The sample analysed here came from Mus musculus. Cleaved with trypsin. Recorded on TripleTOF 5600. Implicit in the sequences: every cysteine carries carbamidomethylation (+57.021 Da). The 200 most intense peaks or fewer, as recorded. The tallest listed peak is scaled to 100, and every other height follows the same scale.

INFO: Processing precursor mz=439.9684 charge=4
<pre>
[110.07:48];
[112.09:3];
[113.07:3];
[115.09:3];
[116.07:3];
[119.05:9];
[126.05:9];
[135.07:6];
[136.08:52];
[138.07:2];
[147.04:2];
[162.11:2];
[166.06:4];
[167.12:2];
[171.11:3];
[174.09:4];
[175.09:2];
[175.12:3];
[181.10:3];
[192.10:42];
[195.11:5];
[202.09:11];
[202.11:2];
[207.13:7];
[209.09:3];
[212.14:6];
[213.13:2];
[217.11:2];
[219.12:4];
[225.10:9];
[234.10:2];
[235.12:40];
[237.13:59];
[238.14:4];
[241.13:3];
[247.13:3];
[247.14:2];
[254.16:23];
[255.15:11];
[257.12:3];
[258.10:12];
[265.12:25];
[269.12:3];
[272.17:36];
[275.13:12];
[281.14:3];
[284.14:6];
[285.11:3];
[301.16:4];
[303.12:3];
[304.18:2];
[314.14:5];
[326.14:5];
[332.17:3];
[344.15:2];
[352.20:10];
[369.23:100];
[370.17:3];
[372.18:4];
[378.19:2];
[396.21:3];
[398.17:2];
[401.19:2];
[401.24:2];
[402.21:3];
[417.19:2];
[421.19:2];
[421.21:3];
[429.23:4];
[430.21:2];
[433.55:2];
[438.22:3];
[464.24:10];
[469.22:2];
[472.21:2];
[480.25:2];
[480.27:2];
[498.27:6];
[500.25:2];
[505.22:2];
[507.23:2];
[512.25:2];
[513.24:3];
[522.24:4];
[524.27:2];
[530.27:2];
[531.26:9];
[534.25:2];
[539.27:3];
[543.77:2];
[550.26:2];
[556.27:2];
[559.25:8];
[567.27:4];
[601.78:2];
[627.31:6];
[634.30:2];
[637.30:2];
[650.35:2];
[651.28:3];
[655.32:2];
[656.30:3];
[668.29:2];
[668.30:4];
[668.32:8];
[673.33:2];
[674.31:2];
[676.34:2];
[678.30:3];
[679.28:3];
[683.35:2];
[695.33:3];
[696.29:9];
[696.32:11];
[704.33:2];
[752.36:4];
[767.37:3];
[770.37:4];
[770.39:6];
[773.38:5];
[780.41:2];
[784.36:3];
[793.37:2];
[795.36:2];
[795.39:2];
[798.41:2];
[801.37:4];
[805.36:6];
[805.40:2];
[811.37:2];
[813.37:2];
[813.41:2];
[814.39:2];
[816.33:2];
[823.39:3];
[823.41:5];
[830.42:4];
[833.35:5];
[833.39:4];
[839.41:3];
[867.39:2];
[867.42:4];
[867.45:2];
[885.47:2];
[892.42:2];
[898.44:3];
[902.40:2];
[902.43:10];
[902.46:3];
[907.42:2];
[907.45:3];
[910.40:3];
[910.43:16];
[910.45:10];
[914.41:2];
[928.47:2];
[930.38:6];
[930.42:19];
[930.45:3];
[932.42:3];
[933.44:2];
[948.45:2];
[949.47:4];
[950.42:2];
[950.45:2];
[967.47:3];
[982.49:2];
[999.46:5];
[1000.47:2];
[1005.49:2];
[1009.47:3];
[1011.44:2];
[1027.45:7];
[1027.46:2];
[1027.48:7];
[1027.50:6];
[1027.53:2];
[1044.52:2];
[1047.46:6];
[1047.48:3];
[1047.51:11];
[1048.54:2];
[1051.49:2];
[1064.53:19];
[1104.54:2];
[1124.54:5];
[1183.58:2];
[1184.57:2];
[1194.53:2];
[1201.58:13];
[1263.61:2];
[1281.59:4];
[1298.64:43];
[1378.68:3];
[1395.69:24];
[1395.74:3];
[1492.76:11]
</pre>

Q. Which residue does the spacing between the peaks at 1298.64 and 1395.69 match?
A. The interval measures 97.05 and matches proline (P), residue mass 97.05.

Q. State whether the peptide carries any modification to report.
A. Negative.

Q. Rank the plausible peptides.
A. YTPPPHHSGREEPRP
P(correct): 0.99
Alternative assignments: none found

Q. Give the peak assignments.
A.
| m/z | ion |
|---|---|
| 116.07 | y1 |
| 272.17 | y2 |
| 369.23 | y3 |
| 498.27 | y4 |
| 627.31 | y5 |
| 464.24 | y8++ |
| 1064.53 | y9 |
| 1201.58 | y10 |
| 401.19 | y10+++ |
| 1298.64 | y11 |
| 433.55 | y11+++ |
| 1395.69 | y12 |
| 1492.76 | y13 |
| 265.12 | b2 |
| 556.27 | b5 |
| 254.16 | y2-H2O |
| 255.15 | y2-NH3 |
| 352.20 | y3-NH3 |
| 480.27 | y4-H2O |
| 823.41 | y7-NH3 |
| 910.43 | y8-NH3 |
| 1047.51 | y9-NH3 |
| 1183.58 | y10-H2O |
| 1184.57 | y10-NH3 |
| 1281.59 | y11-NH3 |
| 1378.68 | y12-NH3 |
| 237.13 | a2 |
| 167.12 | internal PP-CO |
| 195.11 | internal PP |
| 207.13 | internal PH-CO |
| 225.10 | internal HS |
| 235.12 | internal PH |
| 247.13 | internal HH-CO |
| 275.13 | internal HH |
| 301.16 | internal SGR |
| 372.18 | internal PHH |
| 429.23 | internal PPPH |
| 438.22 | internal HSGR |
| 512.25 | internal REEP |
| 110.07 | immonium H |
| 136.08 | immonium Y |

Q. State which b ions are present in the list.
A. b2 and b5.